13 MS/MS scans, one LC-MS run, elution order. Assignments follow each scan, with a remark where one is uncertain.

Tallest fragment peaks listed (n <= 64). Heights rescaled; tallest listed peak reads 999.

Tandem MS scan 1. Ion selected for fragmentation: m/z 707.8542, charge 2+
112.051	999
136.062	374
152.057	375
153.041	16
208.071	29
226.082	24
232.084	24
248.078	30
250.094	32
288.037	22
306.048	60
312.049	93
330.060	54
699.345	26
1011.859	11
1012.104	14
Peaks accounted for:
699.345 precursor-NH3++
Peptide candidates: {"RLATESGPAGEGGGR": "low, 60%"}
Neutral mass: 1413.694 Da

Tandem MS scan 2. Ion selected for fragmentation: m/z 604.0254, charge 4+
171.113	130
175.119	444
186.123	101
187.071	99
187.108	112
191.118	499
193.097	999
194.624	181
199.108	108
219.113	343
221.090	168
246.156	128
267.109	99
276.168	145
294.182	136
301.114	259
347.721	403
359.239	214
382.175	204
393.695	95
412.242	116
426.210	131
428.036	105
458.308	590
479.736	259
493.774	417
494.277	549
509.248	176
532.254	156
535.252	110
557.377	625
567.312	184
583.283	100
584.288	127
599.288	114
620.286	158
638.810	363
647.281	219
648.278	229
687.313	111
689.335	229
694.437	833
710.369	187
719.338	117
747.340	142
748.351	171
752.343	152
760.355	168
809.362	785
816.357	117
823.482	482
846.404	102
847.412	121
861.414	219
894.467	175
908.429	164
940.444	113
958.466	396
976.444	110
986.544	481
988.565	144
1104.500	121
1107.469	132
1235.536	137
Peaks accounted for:
532.254 y4
647.281 y5 +D
861.414 y7 +TL
958.466 y8 +P
479.736 y8++
221.090 b2 +GY
583.283 y5-CH4SO
894.467 y8-CH4SO
940.444 y8-H2O
535.252 y9-NH3++
193.097 a2
Peptide candidates: {"GYMTTIHSYTGDQPTLDTM(+15.99)HK": "high, 90%"}
Modified residues: oxidation on M19
Cleavages seen: 5 of 20
From protein: Glyceraldehyde 3-phosphate dehydrogenase (CCNA_03358, A0A0H3CEP3)
Organism: Caulobacter vibrioides
Neutral mass: 2412.072 Da
Order taken from the database: G1-Y2, M3-Q13, T15-L16, T18-K21
Looks chimeric with: AFYEHVVIAR, charge 2, m/z 602.83; its peaks: y1 175.119, b2 219.113, y2 246.156, y3 359.239, b3 382.175, y4 458.308, y5 557.377, b5 648.278, y6 694.437, b6 747.340, y7 823.482, y8 986.544

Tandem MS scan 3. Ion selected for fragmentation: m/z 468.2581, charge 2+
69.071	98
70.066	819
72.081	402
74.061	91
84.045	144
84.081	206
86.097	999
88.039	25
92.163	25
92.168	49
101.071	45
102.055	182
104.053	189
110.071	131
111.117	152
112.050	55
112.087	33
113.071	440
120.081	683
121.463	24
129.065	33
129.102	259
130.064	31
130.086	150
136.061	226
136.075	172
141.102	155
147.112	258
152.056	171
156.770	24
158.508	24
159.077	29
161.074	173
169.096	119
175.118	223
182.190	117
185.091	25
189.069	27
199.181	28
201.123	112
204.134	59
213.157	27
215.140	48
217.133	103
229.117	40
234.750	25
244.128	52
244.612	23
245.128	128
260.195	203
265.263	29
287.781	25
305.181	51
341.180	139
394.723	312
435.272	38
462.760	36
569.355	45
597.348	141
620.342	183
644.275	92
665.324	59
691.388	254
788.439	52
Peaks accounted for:
175.118 y1 +R
435.272 y3 +FI
691.388 y6 +AGQ
788.439 y7 +P
394.723 y7++
245.128 b2 +FP
217.133 a2
129.065 AG internal
141.102 PA-CO internal
169.096 PA internal
70.066 Imm-P
84.045 Imm-Q-NH3
86.097 Imm-L/I
101.071 Imm-Q
112.087 Imm-R-NH3
120.081 Imm-F
Peptide candidates: {"FPAGQFIR": "very high, 98%"}
Modified residues: none
Cleavages seen: 4 of 7
From protein: Phenylalanine-4-hydroxylase (phhA, Q9A7V7)
Organism: Caulobacter vibrioides
Neutral mass: 934.502 Da
Order taken from the database: A3-Q5, F6-I7

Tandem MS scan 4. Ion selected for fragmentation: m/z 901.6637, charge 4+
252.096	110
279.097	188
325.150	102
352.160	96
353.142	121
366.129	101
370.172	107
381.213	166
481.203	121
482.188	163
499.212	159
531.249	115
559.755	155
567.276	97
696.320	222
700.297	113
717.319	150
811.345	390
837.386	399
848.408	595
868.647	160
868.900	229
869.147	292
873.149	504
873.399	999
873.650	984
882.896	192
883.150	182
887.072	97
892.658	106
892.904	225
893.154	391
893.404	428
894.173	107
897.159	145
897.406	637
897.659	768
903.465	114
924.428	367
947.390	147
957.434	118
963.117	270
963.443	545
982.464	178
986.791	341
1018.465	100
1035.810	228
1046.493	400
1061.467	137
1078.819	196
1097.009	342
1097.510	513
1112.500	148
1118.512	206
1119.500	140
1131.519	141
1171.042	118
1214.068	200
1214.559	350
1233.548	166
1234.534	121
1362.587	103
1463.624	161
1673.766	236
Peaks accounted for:
381.213 y3 +YAK
567.276 y5 +GE
696.320 y6 +E
811.345 y7 +D
924.428 y8 +I
531.249 y9++ +H
1118.512 y10 +G
559.755 y10++
1233.548 y11 +D
1362.587 y12 +E
1463.624 y13 +T
1673.766 y15 +PL
837.386 y15++
1097.009 y20++
848.408 y23+++ +HRG
963.117 y27+++
986.791 y28+++ +A
1035.810 y29+++ +F
1078.819 y30+++ +E
1112.500 y31+++ +T
1131.519 y32+++ +G
873.149 y33++++ +P
370.172 b4
499.212 b5 +E
717.319 b7 +FA
252.096 b3-NH3
352.160 b4-H2O
353.142 b4-NH3
481.203 b5-H2O
482.188 b5-NH3
700.297 b7-NH3
957.434 b19-NH3++
897.159 precursor-H2O++++
897.406 precursor-NH3++++
873.399 y33++++ 13C
873.650 y33++++ 13C2
897.659 precursor-NH3++++ 13C
963.443 y27+++ 13C
1097.510 y20++ 13C
Peptide candidates: {"NPGTEFAGGDDHRGYALTAPLTEDGHIDEGEYAK": "very high, 99%"}
Modified residues: none
Cleavages seen: 20 of 33
From protein: Uncharacterized protein (CCNA_01520, A0A0H3C9L7)
Organism: Caulobacter vibrioides
Neutral mass: 3602.626 Da
Order taken from the database: G8-D11, H12-G14, Y15-A19, P20-L21, G30-E31, Y32-K34

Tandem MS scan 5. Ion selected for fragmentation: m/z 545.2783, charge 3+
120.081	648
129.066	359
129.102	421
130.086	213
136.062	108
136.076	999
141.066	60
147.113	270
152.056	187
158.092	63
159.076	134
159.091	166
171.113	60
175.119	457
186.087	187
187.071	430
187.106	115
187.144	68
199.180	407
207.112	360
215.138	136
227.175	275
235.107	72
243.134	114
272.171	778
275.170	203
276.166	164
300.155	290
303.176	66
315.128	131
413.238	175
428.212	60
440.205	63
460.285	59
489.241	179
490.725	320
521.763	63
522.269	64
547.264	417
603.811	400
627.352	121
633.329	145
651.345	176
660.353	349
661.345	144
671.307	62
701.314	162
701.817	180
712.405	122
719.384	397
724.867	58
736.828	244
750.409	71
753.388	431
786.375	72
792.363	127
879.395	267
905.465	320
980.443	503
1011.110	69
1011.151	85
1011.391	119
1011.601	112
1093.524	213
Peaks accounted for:
147.113 y1 +K
275.170 y3 +GA
792.363 y7
879.395 y8 +S
440.205 y8++
980.443 y9 +T
490.725 y9++
1093.524 y10 +L
547.264 y10++
603.811 y11++ +L
660.353 y12++ +I
724.867 y13++ +E
753.388 y14++ +G
129.066 b2 +GA
186.087 b3 +G
315.128 b4 +E
428.212 b5 +I
129.102 y1-H2O
130.086 y1-NH3
651.345 y12-H2O++
158.092 a3
300.155 GEI internal
413.238 GEIL internal
Peptide candidates: {"GAGEILLTSMDRDGAK": "very high, 99%"}
Modified residues: none
Cleavages seen: 10 of 15
From protein: Imidazole glycerol phosphate synthase subunit HisF (hisF, B8GW15)
Organism: Caulobacter vibrioides
Neutral mass: 1632.813 Da
Order taken from the database: G1-A2, M10-D13, G14-A15

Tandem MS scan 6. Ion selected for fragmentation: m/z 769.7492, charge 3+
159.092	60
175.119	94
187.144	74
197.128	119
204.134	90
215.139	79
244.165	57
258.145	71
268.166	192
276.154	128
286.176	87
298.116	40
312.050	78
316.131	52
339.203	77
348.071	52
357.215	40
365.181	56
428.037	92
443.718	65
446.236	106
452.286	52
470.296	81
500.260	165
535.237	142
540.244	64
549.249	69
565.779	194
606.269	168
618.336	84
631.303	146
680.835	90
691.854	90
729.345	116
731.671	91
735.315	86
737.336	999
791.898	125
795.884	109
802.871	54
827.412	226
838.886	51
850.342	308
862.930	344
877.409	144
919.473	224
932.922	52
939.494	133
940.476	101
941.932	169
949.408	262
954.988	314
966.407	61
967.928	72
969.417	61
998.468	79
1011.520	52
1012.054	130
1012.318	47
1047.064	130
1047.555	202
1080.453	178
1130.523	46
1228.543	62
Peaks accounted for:
175.119 y1 +R
446.236 y4 +AAE
729.345 y7 +PAD
365.181 y7++
939.494 y9 +PL
691.854 y13++
791.898 y15++ +AE
827.412 y16++ +A
862.930 y17++ +A
919.473 y18++ +L
954.988 y19++ +A
215.139 b2 +LT
286.176 b3 +A
470.296 b5 +LA
197.128 b2-H2O
268.166 b3-H2O
452.286 b5-H2O
187.144 a2
357.215 TALA internal
Peptide candidates: {"LTALALAAAETRGEPLPADAAER": "very high, 99%"}
Modified residues: none
Cleavages seen: 12 of 22
From protein: Glutamate--tRNA ligase (gltX, Q9A721)
Organism: Caulobacter vibrioides
Neutral mass: 2306.226 Da
Order taken from the database: L1-T2, A9-E10, T11-E14, P15-L16, P17-D19, A20-E22

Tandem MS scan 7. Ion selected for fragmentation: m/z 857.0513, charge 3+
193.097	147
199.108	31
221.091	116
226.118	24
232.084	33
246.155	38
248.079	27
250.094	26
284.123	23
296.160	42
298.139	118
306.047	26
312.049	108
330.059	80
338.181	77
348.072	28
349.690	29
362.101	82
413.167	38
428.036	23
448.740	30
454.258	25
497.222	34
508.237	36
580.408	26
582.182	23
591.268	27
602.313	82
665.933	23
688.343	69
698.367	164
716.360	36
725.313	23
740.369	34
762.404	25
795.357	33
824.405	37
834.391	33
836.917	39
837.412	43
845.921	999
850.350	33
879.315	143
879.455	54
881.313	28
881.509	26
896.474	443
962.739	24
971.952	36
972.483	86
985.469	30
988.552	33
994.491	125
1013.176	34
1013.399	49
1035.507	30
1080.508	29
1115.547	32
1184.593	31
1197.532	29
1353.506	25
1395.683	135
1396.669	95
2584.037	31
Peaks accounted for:
246.155 y2 +AR
454.258 y4 +HA
698.367 y6 +PF
349.690 y6++
896.474 y8 +PT
448.740 y8++
1395.683 y12
845.921 y15++ +PPT
994.491 y18++ +PAE
221.091 b2 +GY
582.182 b5 +MDD
879.315 b8 +PAE
879.455 y8-NH3
836.917 y15-H2O++
837.412 y15-NH3++
985.469 y18-H2O++
193.097 a2
199.108 PT internal
284.123 DPA internal
296.160 PPT internal
298.139 PAE internal
362.101 MDD internal
413.167 DPAE internal
508.237 PPTPD internal
Peptide candidates: {"GYMDDPAEPPTPDTWPTPFHAAR": "high, 90%"}
Modified residues: none
Cleavages seen: 8 of 22
From protein: N-formylglutamate deformylase (CCNA_01009, A0A0H3C694)
Organism: Caulobacter vibrioides
Neutral mass: 2568.132 Da
Order taken from the database: G1-Y2, M3-D5, P6-E8, P9-T11, P12-W15, P16-T17, P18-F19, H20-A21, A22-R23

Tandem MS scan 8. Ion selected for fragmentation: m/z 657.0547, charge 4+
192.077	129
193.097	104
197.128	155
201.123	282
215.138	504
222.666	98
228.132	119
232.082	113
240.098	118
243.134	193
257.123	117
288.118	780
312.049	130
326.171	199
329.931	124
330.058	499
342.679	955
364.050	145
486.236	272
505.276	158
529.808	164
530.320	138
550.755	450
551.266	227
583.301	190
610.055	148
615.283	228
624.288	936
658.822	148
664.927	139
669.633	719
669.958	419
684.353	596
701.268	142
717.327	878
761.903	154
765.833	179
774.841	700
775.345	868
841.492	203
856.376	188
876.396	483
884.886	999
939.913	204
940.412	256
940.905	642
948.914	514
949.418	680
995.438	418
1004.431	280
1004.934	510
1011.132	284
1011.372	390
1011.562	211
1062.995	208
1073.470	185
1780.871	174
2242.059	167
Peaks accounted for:
684.353 y5
342.679 y5++
486.236 y8++ +TAD
550.755 y9++ +E
624.288 y10++ +F
717.327 y11++ +W
774.841 y12++ +D
856.376 y13++ +Y
884.886 y14++ +G
948.914 y15++ +Q
288.118 b3 +SAE
615.283 y10-H2O++
765.833 y12-H2O++
939.913 y15-H2O++
1004.431 y16-NH3++
583.301 b6-H2O
197.128 LT-H2O internal
201.123 TV internal
215.138 LT internal
228.132 VQ internal
243.134 EL internal
257.123 QQ internal
775.345 y12++ 13C
940.412 y15-H2O++ 13C
949.418 y15++ 13C
1004.934 y16-NH3++ 13C
Peptide candidates: {"SAELTVQQGYDWFETADHRTDR": "high, 90%"}
Modified residues: none
Cleavages seen: 10 of 21
From protein: DUF4136 domain-containing protein (CCNA_00124, A0A0H3C597)
Organism: Caulobacter vibrioides
Neutral mass: 2624.190 Da
Order taken from the database: S1-E3, L4-Q7, T15-D17, H18-R22

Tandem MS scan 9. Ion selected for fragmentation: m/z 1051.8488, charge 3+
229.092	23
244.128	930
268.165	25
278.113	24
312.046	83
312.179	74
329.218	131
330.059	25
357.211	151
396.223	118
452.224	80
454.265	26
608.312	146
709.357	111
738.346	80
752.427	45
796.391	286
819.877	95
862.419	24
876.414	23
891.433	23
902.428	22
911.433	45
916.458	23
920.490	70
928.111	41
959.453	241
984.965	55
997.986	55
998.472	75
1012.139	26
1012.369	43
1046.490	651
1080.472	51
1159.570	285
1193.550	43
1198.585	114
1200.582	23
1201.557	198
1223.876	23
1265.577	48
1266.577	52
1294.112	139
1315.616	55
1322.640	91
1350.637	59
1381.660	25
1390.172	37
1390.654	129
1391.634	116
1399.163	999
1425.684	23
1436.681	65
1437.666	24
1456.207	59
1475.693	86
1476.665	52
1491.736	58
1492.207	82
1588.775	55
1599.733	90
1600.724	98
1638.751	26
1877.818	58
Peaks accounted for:
452.224 y3 +NYR
608.312 y5 +GV
709.357 y6 +T
796.391 y7 +S
959.453 y8 +Y
1046.490 y9 +S
1159.570 y10 +L
1322.640 y11 +Y
1436.681 y12 +N
1599.733 y13 +Y
1877.818 y15 +YD
1201.557 y20++
1265.577 y21++ +Q
1294.112 y22++ +G
1350.637 y23++ +L
1399.163 y24++ +P
244.128 b3 +TAA
357.211 b4 +L
454.265 b5 +P
752.427 b8 +LGQ
916.458 b17++
997.986 b18++ +Y
1390.172 y24-H2O++
1390.654 y24-NH3++
329.218 a4
268.165 PLG internal
278.113 YN internal
396.223 PLGQ internal
1600.724 y13 13C
Peptide candidates: {"TAALPLGQPGRVDYDYNYLSYSTGVNYR": "very high, 99%"}
Modified residues: none
Cleavages seen: 17 of 27
From protein: TonB-dependent receptor (CCNA_03248, A0A0H3CB68)
Organism: Caulobacter vibrioides
Neutral mass: 3152.525 Da
Order taken from the database: T1-A3, P9-D13, Y14-D15, G24-V25, N26-R28

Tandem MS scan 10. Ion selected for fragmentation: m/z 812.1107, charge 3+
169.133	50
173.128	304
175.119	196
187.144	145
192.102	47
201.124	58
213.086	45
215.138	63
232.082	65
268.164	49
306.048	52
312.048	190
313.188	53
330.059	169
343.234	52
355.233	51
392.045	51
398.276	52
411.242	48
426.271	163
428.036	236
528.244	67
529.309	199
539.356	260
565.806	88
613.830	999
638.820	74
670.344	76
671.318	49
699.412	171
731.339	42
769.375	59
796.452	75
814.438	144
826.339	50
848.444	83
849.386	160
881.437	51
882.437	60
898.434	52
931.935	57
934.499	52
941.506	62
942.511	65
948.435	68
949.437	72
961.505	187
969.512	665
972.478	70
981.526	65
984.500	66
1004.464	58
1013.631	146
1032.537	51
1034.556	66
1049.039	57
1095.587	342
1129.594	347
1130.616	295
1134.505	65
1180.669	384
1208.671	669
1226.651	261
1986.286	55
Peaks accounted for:
175.119 y1 +R
529.309 y5
699.412 y7 +AV
814.438 y8 +D
961.505 y9 +F
1032.537 y10 +A
1129.594 y11 +P
1226.651 y12 +P
613.830 y12++
215.138 b2 +TL
981.526 b9
1095.587 b10 +N
1208.671 b11 +L
1130.616 b22++
187.144 a2
1180.669 a11
268.164 AVP internal
528.244 PPAFD internal
Peptide candidates: {"TLVDRPLADNLPPAFDAVPTGVR": "very high, 99%"}
Modified residues: none
Cleavages seen: 11 of 22
From protein: Aminoacyl peptidase (CCNA_02753, A0A0H3C9W9)
Organism: Caulobacter vibrioides
Neutral mass: 2433.310 Da
Order taken from the database: T1-L2, V3-D9, A17-V18, P19-V22

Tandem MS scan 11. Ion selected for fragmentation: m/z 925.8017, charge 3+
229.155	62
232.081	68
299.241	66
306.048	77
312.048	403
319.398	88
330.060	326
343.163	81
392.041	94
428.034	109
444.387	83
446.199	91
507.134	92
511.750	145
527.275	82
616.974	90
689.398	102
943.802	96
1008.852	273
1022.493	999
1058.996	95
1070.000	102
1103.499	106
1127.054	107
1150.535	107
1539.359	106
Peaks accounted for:
1022.493 y10
511.750 y10++
1150.535 y11 +Q
343.163 b4
527.275 b6 +LA
Peptide candidates: {"AEAALAAAAEAAGETLTLQPGEGAFYGPK": "low, 60%"}
Neutral mass: 2774.383 Da

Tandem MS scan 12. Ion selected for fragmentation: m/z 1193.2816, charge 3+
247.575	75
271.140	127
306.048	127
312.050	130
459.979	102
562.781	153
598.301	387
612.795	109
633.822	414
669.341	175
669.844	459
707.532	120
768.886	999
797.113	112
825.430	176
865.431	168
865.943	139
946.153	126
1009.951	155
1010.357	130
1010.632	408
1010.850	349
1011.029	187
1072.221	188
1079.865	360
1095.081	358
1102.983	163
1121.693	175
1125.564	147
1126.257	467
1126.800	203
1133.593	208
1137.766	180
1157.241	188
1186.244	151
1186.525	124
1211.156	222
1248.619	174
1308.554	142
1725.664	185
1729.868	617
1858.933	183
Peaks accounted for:
1133.593 y10
1248.619 y11 +D
1729.868 y16
865.431 y16++
Peptide candidates: {"VPYYTTSAGALAAAQAIAGAPAEALDVRPLQSYAAE": "low, 60%"}
Neutral mass: 3576.823 Da

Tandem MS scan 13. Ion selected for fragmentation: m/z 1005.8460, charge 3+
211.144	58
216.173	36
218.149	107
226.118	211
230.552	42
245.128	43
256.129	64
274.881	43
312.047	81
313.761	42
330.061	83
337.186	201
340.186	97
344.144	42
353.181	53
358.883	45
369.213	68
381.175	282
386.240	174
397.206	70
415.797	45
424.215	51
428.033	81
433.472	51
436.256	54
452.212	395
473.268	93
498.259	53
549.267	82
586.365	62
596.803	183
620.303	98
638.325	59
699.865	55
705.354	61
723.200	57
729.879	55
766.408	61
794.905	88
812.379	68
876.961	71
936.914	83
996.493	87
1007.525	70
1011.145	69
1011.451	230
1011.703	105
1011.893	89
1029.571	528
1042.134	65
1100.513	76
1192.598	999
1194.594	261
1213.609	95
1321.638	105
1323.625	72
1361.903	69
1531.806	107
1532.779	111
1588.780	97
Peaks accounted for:
218.149 y2 +AK
1192.598 y10
596.803 y10++
1321.638 y11 +E
1531.806 y13 +PL
766.408 y13++
1588.780 y14 +G
794.905 y14++
1100.513 b10
1213.609 b11 +L
1011.451 b9-H2O
256.129 TGP internal
340.186 PLE internal
369.213 LTGP internal
397.206 GPLE internal
436.256 PQPI internal
Peptide candidates: {"FAPQPIMEDALLTGPLEPTNEWYAIAK": "high, 90%"}
Modified residues: none
Cleavages seen: 7 of 26
From protein: GDP-L-fucose synthase (fcl, A0A0H3C5H3)
Organism: Caulobacter vibrioides
Neutral mass: 3014.516 Da
Order taken from the database: F1-A10, L12-T13, P15-L16, P18-I25, A26-K27

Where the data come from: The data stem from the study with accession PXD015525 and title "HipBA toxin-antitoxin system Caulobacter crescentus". The sample was obtained from Caulobacter vibrioides NA1000. The study examines three hipBA toxin-antitoxin modules in Caulobacter crescentus and their role in antibiotic persistence and phosphorylation of aminoacyl-tRNA synthetases. These runs are an initial phosphoproteome of unstressed wild-type NA1000 in exponential growth, analysed as strong cation exchange fractions enriched for phosphopeptides. Cells lysed by pressure disruption, TCA/acetone protein precipitation, Lys-C/trypsin digestion, SCX fractionation, Fe-IMAC phosphopeptide enrichment; nano-LC C18 reversed phase, Q Exactive data-dependent MS/MS, positive mode. Experimental condition: strain: NA1000; material: cells; genotype: wild type; time: exponential phase; medium: PYE; extract: SCX fraction, IMAC phosphopeptide enrichment. Protein cleavage by trypsin. Instrument: Q Exactive, HCD.